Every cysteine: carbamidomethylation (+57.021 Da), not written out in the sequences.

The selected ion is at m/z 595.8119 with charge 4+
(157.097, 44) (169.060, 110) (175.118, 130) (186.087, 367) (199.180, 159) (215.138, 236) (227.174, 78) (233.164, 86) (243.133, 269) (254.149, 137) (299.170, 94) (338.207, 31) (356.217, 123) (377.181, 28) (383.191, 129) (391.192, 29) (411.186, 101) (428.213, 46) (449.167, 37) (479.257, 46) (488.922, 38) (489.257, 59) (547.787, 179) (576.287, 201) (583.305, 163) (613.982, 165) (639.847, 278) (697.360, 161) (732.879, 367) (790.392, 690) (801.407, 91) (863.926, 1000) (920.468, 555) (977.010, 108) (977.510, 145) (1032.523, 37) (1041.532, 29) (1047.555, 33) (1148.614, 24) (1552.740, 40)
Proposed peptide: ANLEILFDADLAHRPALETDR
Reliability: 99%
PTMs: none
Mass error: +0.1 ppm
Cleavages seen: 15 of 20
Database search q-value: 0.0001
Precursor neutral mass: 2379.218 Da
Order not fixed by the main ion series: A1-N2, P15-E18, T19-D20
Labelled peaks: b2-NH3+ = 169.060 | y1+ = 175.118 | b2+ = 186.087 | internal IL-CO = 199.180 | internal LE-CO = 215.138 | internal IL = 227.174 | internal LE = 243.133 | b3+ = 299.170 | internal LEI-H2O = 338.207 | internal LEI = 356.217 | y3+ = 391.192 | b4-NH3+ = 411.186 | b4+ = 428.213 | internal FDAD = 449.167 | y8++ = 479.257 | y13+++ = 488.922 | y13+++ isotope = 489.257 | y9++ = 547.787 | y15+++ = 576.287 | y10++ = 583.305 | y16+++ = 613.982 | y11++ = 639.847 | y12++ = 697.360 | y13++ = 732.879 | y14++ = 790.392 | y7+ = 801.407 | y15++ = 863.926 | y16++ = 920.468 | y17++ = 977.010 | y17++ isotope = 977.510 | y18-H2O++ = 1032.523 | y18++ = 1041.532

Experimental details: Species sampled: Mycolicibacterium smegmatis. Experimental condition: material: cells; genotype: ApeB-FLAG; treatment: anhydrotetracycline induction; dose: 10 ng/mL anhydrotetracycline; time: stationary phase (24 h); medium: Middlebrook 7H9 with 0.2% glycerol and 0.05% Tween 80; extract: anti-FLAG immunoprecipitation eluate. Proteins were cut into peptides with trypsin. MS/MS on Orbitrap Fusion Lumos, fragmentation by HCD.